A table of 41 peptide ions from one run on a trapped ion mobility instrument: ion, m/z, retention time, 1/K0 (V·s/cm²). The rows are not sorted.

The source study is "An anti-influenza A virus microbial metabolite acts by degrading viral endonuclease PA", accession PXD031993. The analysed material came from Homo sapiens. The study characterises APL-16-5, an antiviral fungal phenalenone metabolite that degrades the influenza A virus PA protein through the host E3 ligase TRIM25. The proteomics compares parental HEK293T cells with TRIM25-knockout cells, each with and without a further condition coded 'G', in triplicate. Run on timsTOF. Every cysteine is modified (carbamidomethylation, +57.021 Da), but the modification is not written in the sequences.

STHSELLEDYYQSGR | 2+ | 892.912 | 32.7 min | 1.106
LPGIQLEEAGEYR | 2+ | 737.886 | 49.3 min | 1.027
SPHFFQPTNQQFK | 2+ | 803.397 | 32.3 min | 1.068
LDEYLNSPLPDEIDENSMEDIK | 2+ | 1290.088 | 67.4 min | 1.331
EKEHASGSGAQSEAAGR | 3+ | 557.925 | 5.9 min | 0.795
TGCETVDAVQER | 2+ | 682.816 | 13.8 min | 0.965
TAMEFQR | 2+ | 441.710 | 16.9 min | 0.787
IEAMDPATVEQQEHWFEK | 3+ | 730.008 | 55.4 min | 0.989
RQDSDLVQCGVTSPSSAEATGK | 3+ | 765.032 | 22.3 min | 0.907
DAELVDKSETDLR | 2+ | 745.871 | 24.5 min | 1.078
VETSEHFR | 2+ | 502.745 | 7.8 min | 0.842
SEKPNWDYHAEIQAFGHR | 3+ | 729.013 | 38.1 min | 0.976
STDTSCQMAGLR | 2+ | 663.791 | 18.4 min | 0.952
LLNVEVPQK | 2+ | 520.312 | 28.8 min | 0.892
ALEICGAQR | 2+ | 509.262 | 19.8 min | 0.840
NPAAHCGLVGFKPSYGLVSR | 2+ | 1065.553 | 40.8 min | 1.264
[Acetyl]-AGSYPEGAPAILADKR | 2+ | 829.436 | 46.5 min | 1.148
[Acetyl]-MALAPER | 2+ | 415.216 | 17.3 min | 0.812
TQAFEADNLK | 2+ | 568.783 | 22.9 min | 0.906
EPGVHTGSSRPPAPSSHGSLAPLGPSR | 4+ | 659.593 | 20.6 min | 0.960
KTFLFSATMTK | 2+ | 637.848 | 39.8 min | 0.972
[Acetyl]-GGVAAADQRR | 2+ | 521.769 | 15.5 min | 0.910
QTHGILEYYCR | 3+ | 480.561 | 31.2 min | 0.794
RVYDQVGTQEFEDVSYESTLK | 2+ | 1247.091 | 48.3 min | 1.330
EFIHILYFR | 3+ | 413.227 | 64.3 min | 0.810
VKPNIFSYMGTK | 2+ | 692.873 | 44.1 min | 0.994
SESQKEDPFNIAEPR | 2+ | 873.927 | 34.2 min | 1.091
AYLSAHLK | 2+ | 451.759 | 16.3 min | 0.842
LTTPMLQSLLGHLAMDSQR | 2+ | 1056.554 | 81.2 min | 1.325
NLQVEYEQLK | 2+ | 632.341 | 35.8 min | 0.948
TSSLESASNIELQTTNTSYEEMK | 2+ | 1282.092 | 47.6 min | 1.311
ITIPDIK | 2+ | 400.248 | 42.1 min | 0.762
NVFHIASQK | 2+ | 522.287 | 17.8 min | 0.857
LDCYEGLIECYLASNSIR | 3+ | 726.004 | 80.8 min | 0.980
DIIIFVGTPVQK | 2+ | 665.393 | 67.2 min | 0.972
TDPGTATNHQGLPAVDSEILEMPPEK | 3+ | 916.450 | 56.9 min | 1.007
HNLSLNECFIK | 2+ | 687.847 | 38.1 min | 0.986
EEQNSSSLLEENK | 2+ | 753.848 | 18.4 min | 1.020
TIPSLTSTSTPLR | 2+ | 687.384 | 43.5 min | 1.007
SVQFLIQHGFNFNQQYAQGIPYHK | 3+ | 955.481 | 64.0 min | 1.089
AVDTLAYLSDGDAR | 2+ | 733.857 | 46.5 min | 1.022